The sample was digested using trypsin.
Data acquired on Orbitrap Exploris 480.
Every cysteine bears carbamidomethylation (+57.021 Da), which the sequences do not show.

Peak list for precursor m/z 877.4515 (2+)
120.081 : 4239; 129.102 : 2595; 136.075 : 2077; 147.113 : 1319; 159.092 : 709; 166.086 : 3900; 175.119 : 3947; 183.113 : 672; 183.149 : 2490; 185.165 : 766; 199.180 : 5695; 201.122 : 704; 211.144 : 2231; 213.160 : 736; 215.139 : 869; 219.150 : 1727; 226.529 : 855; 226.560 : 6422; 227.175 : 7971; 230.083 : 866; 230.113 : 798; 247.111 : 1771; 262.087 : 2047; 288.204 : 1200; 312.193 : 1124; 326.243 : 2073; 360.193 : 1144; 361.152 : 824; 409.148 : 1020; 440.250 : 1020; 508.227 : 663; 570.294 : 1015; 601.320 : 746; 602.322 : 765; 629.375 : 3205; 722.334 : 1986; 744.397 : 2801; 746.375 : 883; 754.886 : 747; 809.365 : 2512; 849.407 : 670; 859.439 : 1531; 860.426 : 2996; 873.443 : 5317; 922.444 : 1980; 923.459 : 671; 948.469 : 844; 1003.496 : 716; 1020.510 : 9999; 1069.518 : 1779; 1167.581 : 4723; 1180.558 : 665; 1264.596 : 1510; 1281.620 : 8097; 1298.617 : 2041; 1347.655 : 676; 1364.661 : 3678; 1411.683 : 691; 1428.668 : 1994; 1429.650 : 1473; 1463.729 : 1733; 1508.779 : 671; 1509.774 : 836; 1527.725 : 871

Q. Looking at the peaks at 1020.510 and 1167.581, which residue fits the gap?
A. The distance between the peaks is 147.071, which fits the residue mass of phenylalanine (F), 147.068.

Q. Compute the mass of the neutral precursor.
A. It comes to 1752.888 Da, via (m/z − 1.00728) × 2.

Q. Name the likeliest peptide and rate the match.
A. ILVM[Oxidation]NFFEDNNLLR
Probability: 0.99
Lower-ranked matches: none

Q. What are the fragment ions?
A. y1 at 175.119, y2 at 288.204, y5 at 629.375, y6 at 744.397, y7 at 873.443, y8 at 1020.510, y9 at 1167.581, y10 at 1281.620, y11 at 1428.668, y12 at 1527.725, b2 at 227.175, b3 at 326.243, y10-NH3 at 1264.596, y11-CH4SO at 1364.661, y12-CH4SO at 1463.729, b5-NH3 at 570.294, a2 at 199.180, internal LV-CO at 185.165, internal LV at 213.160, internal VM[Oxidation] at 247.111, internal M[Oxidation]N at 262.087, internal LVM[Oxidation] at 360.193, internal VM[Oxidation]N at 361.152, imm(F) at 120.081
Likely interfering peptide: FVPLTQFLSPDEYAK [z=2] - y1 at 147.113, y6 at 722.334, y7 at 809.365, y9 at 1069.518, y11 at 1298.617